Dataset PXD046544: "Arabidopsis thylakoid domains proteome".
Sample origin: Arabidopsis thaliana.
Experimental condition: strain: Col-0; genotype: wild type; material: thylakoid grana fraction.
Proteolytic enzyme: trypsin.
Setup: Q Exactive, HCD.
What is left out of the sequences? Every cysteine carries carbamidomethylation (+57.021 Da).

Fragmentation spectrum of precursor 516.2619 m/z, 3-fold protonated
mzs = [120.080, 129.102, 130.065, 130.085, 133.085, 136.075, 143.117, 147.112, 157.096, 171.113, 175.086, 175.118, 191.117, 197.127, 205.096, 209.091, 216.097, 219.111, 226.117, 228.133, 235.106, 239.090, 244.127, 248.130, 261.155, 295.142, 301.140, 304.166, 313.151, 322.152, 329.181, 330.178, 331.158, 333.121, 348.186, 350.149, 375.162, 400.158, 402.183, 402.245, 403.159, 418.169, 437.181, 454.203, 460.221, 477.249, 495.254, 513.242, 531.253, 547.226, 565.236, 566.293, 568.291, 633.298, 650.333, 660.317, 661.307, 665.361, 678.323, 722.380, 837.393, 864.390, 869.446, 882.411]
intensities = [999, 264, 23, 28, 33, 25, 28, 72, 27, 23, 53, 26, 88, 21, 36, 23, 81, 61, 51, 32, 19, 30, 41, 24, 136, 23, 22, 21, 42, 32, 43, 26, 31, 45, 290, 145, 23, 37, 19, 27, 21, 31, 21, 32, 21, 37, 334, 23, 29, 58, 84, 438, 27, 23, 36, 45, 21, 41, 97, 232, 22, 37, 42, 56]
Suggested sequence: FW[Oxidation]SQIFGVAFSNK (confidence 75%)
Identified fragments: 147.112 = y1; 261.155 = y2; 348.186 = y3; 495.254 = y4; 248.130 = y4++; 566.293 = y5; 665.361 = y6; 722.380 = y7; 869.446 = y8; 350.149 = b2; 437.181 = b3; 565.236 = b4; 678.323 = b5; 882.411 = b7; 129.102 = y1-H2O; 130.085 = y1-NH3; 244.127 = y2-NH3; 330.178 = y3-H2O; 331.158 = y3-NH3; 547.226 = b4-H2O; 660.317 = b5-H2O; 322.152 = a2; 143.117 = int VA-CO; 157.096 = int GV; 171.113 = int VA; 191.117 = int AF-CO; 205.096 = int FG; 216.097 = int SQ; 219.111 = int AF; 228.133 = int GVA; 235.106 = int FS; 304.166 = int FGV; 329.181 = int SQI; 400.158 = int W[Oxidation]SQ-H2O; 418.169 = int W[Oxidation]SQ; 531.253 = int W[Oxidation]SQI; 120.080 = immonium F